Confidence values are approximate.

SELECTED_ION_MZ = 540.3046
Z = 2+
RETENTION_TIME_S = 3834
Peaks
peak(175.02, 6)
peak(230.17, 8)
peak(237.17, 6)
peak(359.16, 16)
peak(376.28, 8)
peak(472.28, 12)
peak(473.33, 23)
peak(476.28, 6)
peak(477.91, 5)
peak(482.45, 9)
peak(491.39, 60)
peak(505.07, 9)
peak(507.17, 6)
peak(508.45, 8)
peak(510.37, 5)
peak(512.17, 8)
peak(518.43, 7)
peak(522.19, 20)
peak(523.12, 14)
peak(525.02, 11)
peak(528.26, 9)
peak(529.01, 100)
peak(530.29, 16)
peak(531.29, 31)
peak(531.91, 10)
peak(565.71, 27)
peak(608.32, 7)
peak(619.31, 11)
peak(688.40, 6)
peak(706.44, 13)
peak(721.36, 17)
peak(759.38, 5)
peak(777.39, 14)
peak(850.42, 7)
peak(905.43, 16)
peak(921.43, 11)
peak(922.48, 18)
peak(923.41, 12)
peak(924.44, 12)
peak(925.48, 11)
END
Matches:
#1 [+229.1629]-EIFSAQR | 0.99
Modifications: a TMT 6/10/11-plex tag on the N-terminus
Molecular formula: C45[13C]4H79N12[15N]O14
Mass error: -2.5 ppm
Bonds covered: 6 of 6
Taxon: Mus musculus
Explained peaks: 175.02 -> y1; 359.16 -> b1; 472.28 -> b2; 531.29 -> parent-H2O 2+; 608.32 -> y5; 619.31 -> b3; 688.40 -> b4-H2O; 706.44 -> b4; 721.36 -> y6; 759.38 -> b5-H2O; 777.39 -> b5; 905.43 -> b6

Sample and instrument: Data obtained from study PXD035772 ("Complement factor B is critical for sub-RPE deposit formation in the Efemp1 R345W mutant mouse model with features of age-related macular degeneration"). Source species: Mus musculus. The protein sample was treated with trypsin for digestion. Spectra from Orbitrap Fusion Lumos, fragmentation method CID. MS2 resolution: low (0.5 m/z tolerance).